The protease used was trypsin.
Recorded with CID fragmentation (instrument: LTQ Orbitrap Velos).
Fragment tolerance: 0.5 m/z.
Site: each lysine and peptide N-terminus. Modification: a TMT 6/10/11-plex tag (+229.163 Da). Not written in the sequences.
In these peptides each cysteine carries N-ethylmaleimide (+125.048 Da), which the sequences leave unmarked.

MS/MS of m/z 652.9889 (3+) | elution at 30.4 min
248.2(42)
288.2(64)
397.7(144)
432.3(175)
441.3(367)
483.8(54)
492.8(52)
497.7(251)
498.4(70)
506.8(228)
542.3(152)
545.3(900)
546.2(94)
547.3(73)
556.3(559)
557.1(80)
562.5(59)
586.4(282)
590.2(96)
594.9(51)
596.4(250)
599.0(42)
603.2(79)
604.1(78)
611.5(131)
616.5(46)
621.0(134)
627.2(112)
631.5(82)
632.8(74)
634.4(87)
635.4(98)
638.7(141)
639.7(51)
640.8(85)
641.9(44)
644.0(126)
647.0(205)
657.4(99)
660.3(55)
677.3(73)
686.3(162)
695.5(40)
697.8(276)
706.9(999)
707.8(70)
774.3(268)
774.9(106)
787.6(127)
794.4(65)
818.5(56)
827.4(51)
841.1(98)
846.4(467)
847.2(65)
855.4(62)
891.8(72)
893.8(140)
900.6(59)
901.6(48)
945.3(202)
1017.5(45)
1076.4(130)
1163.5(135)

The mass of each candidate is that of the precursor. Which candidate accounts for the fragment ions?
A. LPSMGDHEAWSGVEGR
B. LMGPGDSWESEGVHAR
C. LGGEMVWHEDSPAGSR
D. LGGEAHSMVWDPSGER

D

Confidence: 0.99
Interpreted peaks:
397.7	b6++
441.3	b7++
497.7	b8-H2O++
506.8	b8++
545.3	y5
546.2	y5 isotope
556.3	b9++
586.4	b4
647.0	precursor-H2O+++
657.4	b5
660.3	y6
677.3	y12-H2O++
686.3	y12++
697.8	b11-H2O++
706.9	b11++
794.4	b6
818.5	b14-H2O++
827.4	b14++
846.4	y7
847.2	y7 isotope
945.3	y8
1076.4	y9
1163.5	y10